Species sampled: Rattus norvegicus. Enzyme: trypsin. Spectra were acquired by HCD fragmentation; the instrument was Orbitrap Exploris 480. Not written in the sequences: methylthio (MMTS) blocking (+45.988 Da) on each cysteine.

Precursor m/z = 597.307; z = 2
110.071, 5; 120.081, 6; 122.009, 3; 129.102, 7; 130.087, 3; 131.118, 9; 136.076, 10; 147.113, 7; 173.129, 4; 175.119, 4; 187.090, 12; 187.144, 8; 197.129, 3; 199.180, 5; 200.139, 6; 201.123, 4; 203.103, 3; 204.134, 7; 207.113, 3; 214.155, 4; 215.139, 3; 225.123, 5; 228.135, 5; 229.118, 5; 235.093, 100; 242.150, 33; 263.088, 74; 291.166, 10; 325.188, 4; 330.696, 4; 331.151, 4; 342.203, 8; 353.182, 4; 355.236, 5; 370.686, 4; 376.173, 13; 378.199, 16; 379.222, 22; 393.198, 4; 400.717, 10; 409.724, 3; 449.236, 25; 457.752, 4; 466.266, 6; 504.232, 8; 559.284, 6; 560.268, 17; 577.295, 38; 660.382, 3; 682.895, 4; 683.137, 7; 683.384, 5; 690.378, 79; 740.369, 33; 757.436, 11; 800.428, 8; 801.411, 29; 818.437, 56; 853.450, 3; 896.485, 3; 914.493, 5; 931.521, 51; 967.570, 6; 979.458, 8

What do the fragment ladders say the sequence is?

In neutral form, the 2+ precursor at m/z 597.307 has a mass of 1192.599 Da.

y ions in order from the C-terminus, measured from water plus a proton (19.018):
y1 147.113: +128.095 = K
y2 204.134: +57.021 = G
y3 291.166: +87.032 = S
y4 378.199: +87.033 = S
y5 449.236: +71.037 = A
y6 577.295: +128.059 = Q
y7 690.378: +113.083 = L/I
y8 818.437: +128.059 = Q
y9 931.521: +113.084 = L/I
Interval from the last y ion to the full peptide (MH+): 262.09 = possibly C(+45.99) + L/I, or D + F, or M + M (order not shown)

b-ion ladder, read starting at the N-terminus, from a single proton (1.007):
b2 263.088: +262.081 = possibly C(+45.99) + L/I, or D + F, or D + M(+15.99), or M + M (order not shown)
b3 376.173: +113.085 = L/I
b4 504.232: +128.059 = Q

What the steps support is <gap 262.081>LQLQASSGK; they leave the rest open. L stands for leucine or isoleucine, which have the same mass.

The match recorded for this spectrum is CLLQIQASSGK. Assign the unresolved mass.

- C(+45.99)L: calculated 262.081, observed 262.081
Total: 1192.594 Da calculated, 1192.599 Da from the precursor.

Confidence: almost certain
Peaks accounted for: a1 (122.009), y1-H2O (129.102), y1-NH3 (130.087), y1 (147.113), y2 (204.134), internal LQ-CO (214.155), y5^2 (225.123), a2 (235.093), internal LQ (242.150), b2 (263.088), y3 (291.166), internal LLQ (355.236), b3 (376.173), y4 (378.199), y8-H2O^2 (400.717), y8^2 (409.724), y5 (449.236), y9-NH3^2 (457.752), y9^2 (466.266), b4 (504.232), y6-H2O (559.284), y6-NH3 (560.268), y6 (577.295), y7 (690.378), y8-H2O (800.428), y8-NH3 (801.411), y8 (818.437), y9-NH3 (914.493), y9 (931.521)